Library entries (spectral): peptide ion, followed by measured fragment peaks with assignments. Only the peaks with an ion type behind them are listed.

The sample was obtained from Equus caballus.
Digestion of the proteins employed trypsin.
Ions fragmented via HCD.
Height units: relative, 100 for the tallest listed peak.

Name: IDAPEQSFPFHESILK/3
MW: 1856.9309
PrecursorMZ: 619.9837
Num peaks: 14
147.1129 36 y1
187.1443 16 y3^2+
201.1233 47 a2
229.1183 100 b2
260.1973 17 y2
300.1553 13 b3
355.1600 28 PEQ internal
485.7721 15 y8^2+
711.3480 18 PFHESI internal
726.4151 24 y6
970.5364 64 y8
1117.6031 12 y9
1118.6082 14 y9 M+1
1204.6361 20 y10
Probability correct: 99%